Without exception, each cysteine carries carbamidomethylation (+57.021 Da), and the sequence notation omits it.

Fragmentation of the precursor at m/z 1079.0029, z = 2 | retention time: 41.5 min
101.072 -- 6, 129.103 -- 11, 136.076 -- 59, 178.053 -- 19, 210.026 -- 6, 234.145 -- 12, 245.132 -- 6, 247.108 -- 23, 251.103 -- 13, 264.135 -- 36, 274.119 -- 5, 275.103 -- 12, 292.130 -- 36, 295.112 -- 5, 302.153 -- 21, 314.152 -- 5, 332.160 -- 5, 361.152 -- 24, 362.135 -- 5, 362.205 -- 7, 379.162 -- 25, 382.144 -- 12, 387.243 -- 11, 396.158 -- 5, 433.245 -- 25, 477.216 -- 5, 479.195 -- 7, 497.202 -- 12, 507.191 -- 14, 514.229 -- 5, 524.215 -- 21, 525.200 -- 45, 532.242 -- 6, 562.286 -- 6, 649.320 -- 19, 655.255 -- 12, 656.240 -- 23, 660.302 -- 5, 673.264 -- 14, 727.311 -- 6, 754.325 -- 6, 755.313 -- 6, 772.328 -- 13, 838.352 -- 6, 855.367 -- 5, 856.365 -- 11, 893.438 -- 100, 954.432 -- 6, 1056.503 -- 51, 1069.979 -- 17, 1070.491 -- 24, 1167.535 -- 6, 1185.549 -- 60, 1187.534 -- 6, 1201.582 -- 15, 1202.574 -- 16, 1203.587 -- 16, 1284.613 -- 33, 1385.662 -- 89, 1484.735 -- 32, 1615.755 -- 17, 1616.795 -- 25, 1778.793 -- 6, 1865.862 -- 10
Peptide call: QYSYMVTVEYPFSEAQSK - secure, 99%
Mods: none | Molecular formula: C98H141N21O32S | Theoretical neutral mass: 2155.9772 Da | Error: +6.5 ppm | Share of listed intensity explained: 80% | Bonds covered: 14 of 17 | Source protein: von Willebrand factor (VWF, P04275) | Location: 1541-1558
Ions assigned:
mz,ion
893.438,y8
1385.662,y12
1185.549,y10
136.076,Imm-Y
1056.503,y9
525.200,b4-NH3
292.130,b2
264.135,a2
1284.613,y11
1484.735,y13
379.162,b3
433.245,y4
1070.491,prec-NH3 2+
361.152,b3-H2O
656.240,b5-NH3
524.215,b4-H2O
649.320,y6
1615.755,y14
1069.979,prec-H2O 2+
673.264,b5
772.328,b6
251.103,int YS
275.103,b2-NH3
382.144,int SYM
655.255,b5-H2O
234.145,y2
856.365,b7-NH3
129.103,y1-H2O
1865.862,y16
362.205,y3
754.325,b6-H2O
755.313,b6-NH3
532.242,int PFSEA
101.072,a1
954.432,b8-H2O
562.286,y5
1167.535,y10-H2O
362.135,b3-NH3
855.367,b7-H2O
660.302,int PFSEAQ
274.119,b2-H2O
332.160,int PFS
295.112,int YM
314.152,int PFS-H2O

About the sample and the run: Sample: Homo sapiens. Recorded for this sample: strain: HUVEC; material: endothelial cell lysate immunoprecipitate; treatment: VEGF; time: 30 min; extract: control IP (mouse IgG); method: nanoLC-MS/MS Q Exactive, label-free DDA. Peptide fragmentation: HCD.